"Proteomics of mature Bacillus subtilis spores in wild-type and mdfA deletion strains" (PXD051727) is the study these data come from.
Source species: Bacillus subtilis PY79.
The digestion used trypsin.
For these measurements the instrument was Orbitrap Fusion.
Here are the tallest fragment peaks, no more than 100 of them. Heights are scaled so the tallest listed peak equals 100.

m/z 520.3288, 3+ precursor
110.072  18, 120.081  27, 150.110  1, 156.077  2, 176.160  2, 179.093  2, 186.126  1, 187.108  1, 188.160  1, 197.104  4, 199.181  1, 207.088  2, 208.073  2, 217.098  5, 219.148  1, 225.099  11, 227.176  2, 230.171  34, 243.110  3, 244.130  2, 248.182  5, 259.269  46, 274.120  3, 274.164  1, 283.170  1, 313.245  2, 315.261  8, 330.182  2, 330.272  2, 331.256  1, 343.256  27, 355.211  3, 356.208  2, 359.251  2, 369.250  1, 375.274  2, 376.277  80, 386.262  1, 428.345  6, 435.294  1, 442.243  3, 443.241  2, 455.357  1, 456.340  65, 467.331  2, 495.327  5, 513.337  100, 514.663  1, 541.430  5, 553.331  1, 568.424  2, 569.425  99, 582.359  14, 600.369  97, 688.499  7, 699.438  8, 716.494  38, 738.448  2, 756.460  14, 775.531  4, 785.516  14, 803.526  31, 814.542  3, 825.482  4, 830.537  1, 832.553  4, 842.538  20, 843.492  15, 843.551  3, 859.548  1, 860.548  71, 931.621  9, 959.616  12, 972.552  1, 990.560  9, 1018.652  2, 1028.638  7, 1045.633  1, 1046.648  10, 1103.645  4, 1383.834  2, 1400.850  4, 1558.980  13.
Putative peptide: (+229.16)-LILFSGVSHK(+229.16) 0.99
Modified residues: a TMT 6/10/11-plex tag on the N-terminus and a TMT 6/10/11-plex tag on K10
Molecular formula: C68[13C]8H125N15[15N]2O17
Theoretical neutral mass: 1557.9648 Da
Precursor mass error: -0.2 ppm
Matched intensity: 88%
Cleavages seen: 9 of 9
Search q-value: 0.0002
Taxon: Bacillus subtilis
Measured neutral mass: 1557.965 Da
Residues the ladder does not order: none
Fragment ions: 513.337 [y2], 569.425 [b3], 600.369 [y3], 376.277 [y1], 860.548 [b6], 456.340 [b2], 716.494 [b4], 230.171 [whole tag], 803.526 [b5], 343.256 [b1], 120.081 [Imm-F], 842.538 [b6-H2O], 110.072 [Imm-H], 843.492 [y6], 756.460 [y5], 785.516 [b5-H2O], 582.359 [y3-H2O], 1558.980 [precursor], 959.616 [b7], 225.099 [int(SH)], 1046.648 [b8], 990.560 [y7], 931.621 [a7], 315.261 [a1], 699.438 [y4], 688.499 [a4], 1028.638 [b8-H2O], 428.345 [a2], 495.327 [y2-H2O], 541.430 [a3], 1103.645 [y8], 775.531 [a5], 825.482 [y6-H2O], 197.104 [int(SH-CO)], 832.553 [a6], 359.251 [y1-NH3], 1018.652 [a8], 244.130 [int(SGV)], 738.448 [y5-H2O], 207.088 [int(SH-H2O)], 227.176 [int(IL)], 972.552 [y7-H2O], 199.181 [int(IL-CO)], 187.108 [int(VS)]